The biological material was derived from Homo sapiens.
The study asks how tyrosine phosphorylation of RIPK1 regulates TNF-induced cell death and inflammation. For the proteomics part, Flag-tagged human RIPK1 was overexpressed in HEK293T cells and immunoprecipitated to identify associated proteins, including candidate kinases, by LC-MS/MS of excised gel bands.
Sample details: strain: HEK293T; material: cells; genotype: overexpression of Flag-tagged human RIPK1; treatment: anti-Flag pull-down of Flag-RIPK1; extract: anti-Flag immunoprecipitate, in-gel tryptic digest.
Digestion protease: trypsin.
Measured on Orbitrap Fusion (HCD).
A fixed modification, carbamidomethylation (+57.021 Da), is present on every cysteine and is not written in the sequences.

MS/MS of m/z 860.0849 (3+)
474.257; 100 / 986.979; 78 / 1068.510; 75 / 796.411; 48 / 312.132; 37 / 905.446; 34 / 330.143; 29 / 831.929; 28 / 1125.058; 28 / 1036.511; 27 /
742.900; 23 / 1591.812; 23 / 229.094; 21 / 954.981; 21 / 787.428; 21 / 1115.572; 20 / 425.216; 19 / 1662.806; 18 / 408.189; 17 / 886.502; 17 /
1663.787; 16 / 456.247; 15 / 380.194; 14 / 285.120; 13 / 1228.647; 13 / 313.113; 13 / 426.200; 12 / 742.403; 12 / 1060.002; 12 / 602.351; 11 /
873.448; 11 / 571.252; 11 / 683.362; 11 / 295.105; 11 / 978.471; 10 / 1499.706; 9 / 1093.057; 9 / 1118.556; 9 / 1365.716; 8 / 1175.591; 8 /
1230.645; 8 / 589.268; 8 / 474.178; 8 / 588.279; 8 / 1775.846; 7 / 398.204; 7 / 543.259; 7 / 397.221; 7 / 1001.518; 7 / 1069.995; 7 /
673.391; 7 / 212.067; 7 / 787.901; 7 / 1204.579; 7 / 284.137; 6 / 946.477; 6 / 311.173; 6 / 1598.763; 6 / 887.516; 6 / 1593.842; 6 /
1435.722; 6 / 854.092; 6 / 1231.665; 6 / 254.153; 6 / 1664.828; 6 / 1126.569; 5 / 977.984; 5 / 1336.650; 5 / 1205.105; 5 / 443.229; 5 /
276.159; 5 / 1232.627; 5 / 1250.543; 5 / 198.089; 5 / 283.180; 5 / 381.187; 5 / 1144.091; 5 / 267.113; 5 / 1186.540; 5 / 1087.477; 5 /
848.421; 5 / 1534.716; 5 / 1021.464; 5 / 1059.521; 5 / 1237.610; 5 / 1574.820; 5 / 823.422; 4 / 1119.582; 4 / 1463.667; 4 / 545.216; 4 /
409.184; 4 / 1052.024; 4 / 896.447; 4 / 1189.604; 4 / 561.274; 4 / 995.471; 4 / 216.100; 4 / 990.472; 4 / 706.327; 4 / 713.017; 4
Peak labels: y2 (276.159), y4 (474.257), y5 (602.351), y6 (673.391), y7 (787.428), y8 (886.502), y10 (1115.572), y11 (1228.647), y12 (1365.716), y12²⁺ (683.362), y14 (1591.812), y14²⁺ (796.411), y15²⁺ (831.929), y16²⁺ (905.446), y17²⁺ (986.979), y18²⁺ (1068.510), y19²⁺ (1125.058), b3 (229.094), b4 (330.143), b5 (443.229), b13 (1463.667), y4-H2O (456.247), y14-NH3²⁺ (787.901), y15-NH3²⁺ (823.422), y16-CH4SO²⁺ (873.448), y16-H2O²⁺ (896.447), y17-CH4SO²⁺ (954.981), y17-NH3²⁺ (978.471), y18-CH4SO²⁺ (1036.511), y18-NH3²⁺ (1060.002), y19-CH4SO²⁺ (1093.057), b3-NH3 (212.067), b4-H2O (312.132), b4-NH3 (313.113), b5-H2O (425.216), b5-NH3 (426.200), b6-H2O (588.279), b6-NH3 (589.268), internal-GGT-H2O (198.089), internal-GGT (216.100), internal-EHL (380.194)
Putative peptide: NGGTLYYM[Oxidation]APEHLNDVNAKPTEK
Assignment confidence: 99%
Other contenders: none found
Modifications: oxidation on M8
Formula: C112H172N30O38S
Explained intensity: 67%
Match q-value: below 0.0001
Source protein: Receptor-interacting serine/threonine-protein kinase 1 (RIPK1, Q13546)
Taxon: Homo sapiens
Residues the ladder does not order: N1-G3, P10-E11, N14-D15, P20-T21, E22-K23